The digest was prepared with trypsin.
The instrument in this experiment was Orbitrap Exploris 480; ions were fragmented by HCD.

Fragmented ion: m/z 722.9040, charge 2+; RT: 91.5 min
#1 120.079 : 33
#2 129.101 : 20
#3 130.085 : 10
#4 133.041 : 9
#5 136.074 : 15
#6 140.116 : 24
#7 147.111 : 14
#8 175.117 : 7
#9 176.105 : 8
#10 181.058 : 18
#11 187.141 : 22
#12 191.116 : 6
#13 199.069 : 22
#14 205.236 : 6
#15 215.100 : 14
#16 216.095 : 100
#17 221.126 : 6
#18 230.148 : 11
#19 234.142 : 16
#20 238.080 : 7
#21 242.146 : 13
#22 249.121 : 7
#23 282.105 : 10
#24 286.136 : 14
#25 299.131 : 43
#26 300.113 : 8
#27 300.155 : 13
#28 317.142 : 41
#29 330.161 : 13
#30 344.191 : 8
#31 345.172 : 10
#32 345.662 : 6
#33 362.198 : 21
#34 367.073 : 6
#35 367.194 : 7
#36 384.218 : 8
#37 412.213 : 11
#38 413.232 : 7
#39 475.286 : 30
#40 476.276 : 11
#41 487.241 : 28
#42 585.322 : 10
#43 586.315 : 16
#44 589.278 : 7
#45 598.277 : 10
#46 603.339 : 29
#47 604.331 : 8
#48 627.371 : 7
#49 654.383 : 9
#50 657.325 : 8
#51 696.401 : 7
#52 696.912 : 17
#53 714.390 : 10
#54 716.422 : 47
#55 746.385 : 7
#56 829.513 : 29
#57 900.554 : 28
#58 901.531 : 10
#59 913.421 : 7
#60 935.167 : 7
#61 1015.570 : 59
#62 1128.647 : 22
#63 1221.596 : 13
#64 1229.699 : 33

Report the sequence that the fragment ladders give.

Precursor neutral mass is 1443.793 Da (m/z 722.9040, charge state 2+).

y-ion ladder, read starting at the C-terminus, from H2O plus a proton (19.018):
y1 147.111: +128.093 = K
y2 234.142: +87.031 = S
y3 362.198: +128.056 = Q
y4 475.286: +113.088 = L/I
y5 603.339: +128.053 = Q
y6 716.422: +113.083 = L/I
y7 829.513: +113.091 = L/I
y8 900.554: +71.041 = A
y9 1015.570: +115.016 = D
y10 1128.647: +113.077 = L/I
y11 1229.699: +101.052 = T
From: last y ion; to: whole peptide (MH+); difference: 215.10 = a gap that fits N + T, or Q + S (order open)

Stepping through the b ions from the N-terminus, beginning from a proton (1.007):
b2 216.095: +215.088 = a gap that fits N + T, or Q + S (order open)
b3 317.142: +101.047 = T

Partial sequence: [215.088 Da]TLDALLQLQSK. L stands for leucine or isoleucine, which have the same mass.

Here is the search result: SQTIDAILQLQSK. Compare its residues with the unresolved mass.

215.088 Da is SQ, whose residues add up to 215.091.
Whole peptide: calculated 1443.793 Da, measured 1443.793.

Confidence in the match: secure, 99%
Assigned peaks: y1-H2O = 129.101 | y1-NH3 = 130.085 | y1 = 147.111 | b2-NH3 = 199.069 | b2 = 216.095 | y2 = 234.142 | int. LQ = 242.146 | b3-H2O = 299.131 | b3-NH3 = 300.113 | int. IDA = 300.155 | b3 = 317.142 | int. TID = 330.161 | y3-H2O = 344.191 | y3-NH3 = 345.172 | y3 = 362.198 | b4-H2O = 412.213 | int. IDAI = 413.232 | y4 = 475.286 | y5-H2O = 585.322 | y5-NH3 = 586.315 | b6-H2O = 598.277 | y5 = 603.339 | p-NH3++ = 714.390 | y6 = 716.422 | y7 = 829.513 | y8 = 900.554 | y9 = 1015.570 | y10 = 1128.647 | y11 = 1229.699